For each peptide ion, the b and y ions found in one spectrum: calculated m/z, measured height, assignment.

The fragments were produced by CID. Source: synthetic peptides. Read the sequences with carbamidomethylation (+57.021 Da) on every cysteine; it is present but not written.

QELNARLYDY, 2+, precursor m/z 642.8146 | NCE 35
552.278: 100 [b9++]
514.264: 34 [y8++]
800.394: 33 [y6]
297.108: 33 [y2]
460.171: 31 [y3]
825.458: 27 [b7]
1027.521: 15 [y8]
729.357: 14 [y5]
988.521: 14 [b8]
494.764: 12 [b8++]
914.437: 10 [y7]
1103.548: 9 [b9]
485.235: 9 [b4]
573.255: 7 [y4]
182.081: 7 [y1]
258.108: 5 [b2]
413.233: 5 [b7++]
556.273: 4 [b5]
457.722: 3 [y7++]
712.374: 3 [b6]
371.193: 2 [b3]
1156.563: 1 [y9]
365.182: 1 [y5++]
400.701: 1 [y6++]

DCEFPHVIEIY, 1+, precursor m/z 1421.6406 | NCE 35
1240.567: 100 [b10]
1127.483: 57 [b9]
885.356: 56 [b7]
998.440: 45 [b8]
1306.614: 18 [y10]
786.288: 18 [b6]
870.472: 17 [y7]
1017.540: 6 [y8]
773.419: 2 [y6]
1146.583: 1 [y9]
552.176: 1 [b4]
649.229: 1 [b5]
636.360: 1 [y5]
405.107: 1 [b3]
537.292: 1 [y4]
424.208: 1 [y3]

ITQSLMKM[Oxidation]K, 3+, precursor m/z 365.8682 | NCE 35
491.757: 100 [y8++]
441.233: 24 [y7++]
215.139: 5 [b2]
377.204: 1 [y6++]
475.246: 1 [b8++]
430.230: 1 [b4]
553.284: 1 [y4]
753.400: 1 [y6]
294.148: 1 [y2]
333.688: 1 [y5++]
422.243: 1 [y3]
343.198: 1 [b3]
277.145: 1 [y4++]
666.368: 1 [y5]
147.113: 1 [y1]
401.728: 1 [b7++]
543.314: 1 [b5]
802.449: 1 [b7]
674.354: 1 [b6]

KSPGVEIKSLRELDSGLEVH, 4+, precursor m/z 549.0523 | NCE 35
641.325: 100 [y6]
647.021: 98 [b18+++]
677.852: 86 [y12++]
970.028: 57 [b18++]
598.320: 54 [b6]
598.362: 54 [b11++]
862.963: 49 [y15++]
255.145: 47 [y2]
741.899: 45 [y13++]
912.497: 39 [y16++]
518.295: 37 [b14+++]
905.507: 36 [b17++]
627.674: 22 [y17+++]
680.044: 22 [b19+++]
848.965: 16 [b16++]
798.441: 15 [y14++]
711.404: 15 [b7]
604.007: 14 [b17+++]
689.036: 11 [y19+++]
156.077: 10 [y1]
941.007: 9 [y17++]
776.938: 9 [b14++]
608.667: 9 [y16+++]
216.134: 7 [b2]
384.188: 7 [y3]
756.352: 7 [y7]
469.277: 6 [b5]
566.312: 6 [b16+++]
452.237: 6 [y12+++]
479.952: 6 [b13+++]
634.336: 6 [y11++]
839.499: 6 [b8]
497.272: 6 [y4]
575.644: 5 [y15+++]
719.425: 4 [b13++]
577.794: 3 [y10++]
554.293: 3 [y5]
442.258: 3 [b12+++]
520.311: 3 [b10++]
313.187: 2 [b3]
820.454: 2 [b15++]
399.243: 2 [b11+++]
463.769: 2 [b9++]
299.663: 2 [b6++]
926.531: 1 [b9]
321.166: 1 [y6++]
435.222: 1 [y8++]
385.532: 1 [y10+++]
356.205: 1 [b7++]
869.436: 1 [y8]
370.208: 1 [b4]
998.479: 1 [y9]
157.097: 1 [b3++]
347.210: 1 [b10+++]
423.226: 1 [y11+++]
249.140: 1 [y4++]
277.650: 1 [y5++]
378.680: 1 [y7++]
235.142: 1 [b5++]
192.598: 1 [y3++]
989.534: 1 [y18++]
280.504: 1 [b8+++]
185.608: 1 [b4++]
1154.580: 1 [y10]
1437.842: 1 [b13]
1482.791: 1 [y13]
1195.716: 1 [b11]
1552.869: 1 [b14]

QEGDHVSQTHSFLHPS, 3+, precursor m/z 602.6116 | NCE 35
203.103: 100 [y2]
802.366: 63 [b14++]
570.775: 62 [y10++]
774.863: 48 [y14++]
688.839: 47 [y12++]
687.346: 34 [y6]
620.309: 23 [y11++]
560.244: 18 [b10++]
824.405: 9 [y7]
463.230: 9 [y8++]
340.162: 8 [y3]
453.246: 7 [y4]
527.259: 7 [y9++]
839.384: 5 [y15++]
430.157: 5 [b4]
677.295: 5 [b12++]
258.108: 4 [b2]
746.352: 4 [y13++]
925.453: 4 [y8]
850.892: 3 [b15++]
733.837: 3 [b13++]
491.715: 3 [b9++]
600.314: 3 [y5]
666.284: 2 [b6]
315.130: 2 [b3]
441.191: 2 [b8++]
1140.543: 2 [y10]
753.316: 2 [b7]
284.112: 2 [b5++]
344.177: 2 [y6++]
881.375: 1 [b8]
227.126: 1 [y4++]
982.422: 1 [b9]
1053.511: 1 [y9]
377.162: 1 [b7++]
603.760: 1 [b11++]
1239.612: 1 [y11]
1119.481: 1 [b10]
333.646: 1 [b6++]

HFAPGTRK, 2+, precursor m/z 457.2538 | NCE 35
629.373: 100 [y6]
285.135: 84 [b2]
558.336: 64 [y5]
776.441: 30 [y7]
356.172: 20 [b3]
384.201: 15 [b7++]
388.724: 9 [y7++]
611.294: 6 [b6]
767.395: 4 [b7]
279.672: 4 [y5++]
227.116: 3 [b4++]
147.113: 2 [y1]
404.262: 2 [y3]
303.214: 1 [y2]
231.145: 1 [y4++]
315.190: 1 [y6++]
306.150: 1 [b6++]
461.283: 1 [y4]

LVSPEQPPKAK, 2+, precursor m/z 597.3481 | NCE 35
491.272: 100 [y9++]
894.504: 29 [y8]
447.756: 28 [y8++]
540.350: 26 [y5]
981.536: 25 [y9]
213.160: 6 [b2]
300.192: 6 [b3]
654.346: 6 [b6]
1047.583: 5 [b10]
668.409: 4 [y6]
976.546: 4 [b9]
443.298: 2 [y4]
797.452: 2 [y7]
218.150: 2 [y2]
526.287: 2 [b5]
399.229: 1 [y7++]
524.295: 1 [b10++]
751.398: 1 [b7]
346.245: 1 [y3]
1080.605: 1 [y10]
270.679: 1 [y5++]
848.451: 1 [b8]
397.245: 1 [b4]

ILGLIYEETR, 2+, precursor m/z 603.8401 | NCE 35
697.315: 100 [y5]
810.399: 80 [y6]
980.505: 77 [y8]
397.281: 42 [b4]
510.365: 36 [b5]
534.252: 19 [y4]
405.703: 10 [y6++]
673.428: 9 [b6]
923.483: 7 [y7]
931.513: 5 [b8]
547.298: 5 [y9++]
802.471: 4 [b7]
1093.589: 4 [y9]
1032.561: 2 [b9]
284.197: 1 [b3]
227.175: 1 [b2]
462.245: 1 [y7++]
276.167: 1 [y2]

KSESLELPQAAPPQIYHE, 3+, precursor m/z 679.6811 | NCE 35
883.431: 100 [y7]
577.806: 92 [b11++]
442.219: 61 [y7++]
884.472: 50 [b8]
945.491: 23 [b17++]
542.288: 19 [b10++]
625.812: 17 [y11++]
1154.605: 17 [b11]
626.333: 17 [b12++]
787.420: 15 [b7]
954.468: 15 [y8]
954.971: 15 [y17++]
477.738: 8 [y8++]
506.769: 8 [b9++]
786.378: 7 [y6]
1025.505: 5 [y9]
876.962: 4 [b16++]
513.256: 3 [y9++]
561.267: 3 [y4]
545.293: 3 [b5]
1083.568: 3 [b10]
1012.531: 3 [b9]
795.430: 3 [b15++]
432.209: 2 [b4]
285.119: 2 [y2]
738.888: 2 [b14++]
448.183: 1 [y3]
803.417: 1 [y14++]
393.693: 1 [y6++]
345.166: 1 [y5++]
345.177: 1 [b3]
394.213: 1 [b7++]
911.455: 1 [y16++]
689.325: 1 [y5]
674.336: 1 [b6]
1153.564: 1 [y10]
216.134: 1 [b2]
674.859: 1 [b13++]
682.354: 1 [y12++]
1251.658: 1 [b12]
273.150: 1 [b5++]
1250.616: 1 [y11]
1363.700: 1 [y12]
281.137: 1 [y4++]

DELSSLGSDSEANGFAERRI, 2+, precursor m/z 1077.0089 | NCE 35
1019.495: 100 [y19++]
625.318: 40 [y11++]
1011.462: 26 [b19++]
954.974: 24 [y18++]
1249.628: 20 [y11]
962.517: 15 [y8]
1033.554: 13 [y9]
848.474: 9 [y7]
898.432: 7 [y17++]
904.389: 6 [b9]
444.304: 4 [y3]
854.916: 4 [y16++]
811.400: 3 [y15++]
933.411: 3 [b18++]
682.831: 3 [y12++]
789.362: 3 [b8]
702.330: 3 [b7]
754.858: 2 [y14++]
645.309: 2 [b6]
644.384: 2 [y5]
991.421: 2 [b10]
726.347: 2 [y13++]
1191.501: 2 [b12]
1865.815: 2 [b18]
1120.464: 2 [b11]
358.161: 2 [b3]
1305.544: 1 [b13]
1162.596: 1 [y10]
1709.714: 1 [b17]
445.193: 1 [b4]
581.802: 1 [y10++]
1364.655: 1 [y12]
573.347: 1 [y4]
1508.709: 1 [y14]
532.225: 1 [b5]
1509.634: 1 [b15]
1621.793: 1 [y15]
1708.825: 1 [y16]

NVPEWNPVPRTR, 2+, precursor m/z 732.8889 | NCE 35
626.293: 100 [b5]
626.333: 100 [y10++]
513.286: 33 [y8++]
725.442: 15 [y6]
529.320: 10 [y4]
675.867: 8 [y11++]
1251.659: 7 [y10]
839.485: 6 [y7]
1290.659: 4 [b11]
1025.564: 3 [y8]
363.224: 2 [y6++]
936.457: 2 [b8]
1189.611: 2 [b10]
628.389: 2 [y5]
420.246: 2 [y7++]
276.167: 1 [y2]
577.807: 1 [y9++]
311.171: 1 [b3]
1154.607: 1 [y9]
440.214: 1 [b4]
740.336: 1 [b6]
432.268: 1 [y3]
645.833: 1 [b11++]
595.309: 1 [b10++]
214.119: 1 [b2]
837.389: 1 [b7]
1033.510: 1 [b9]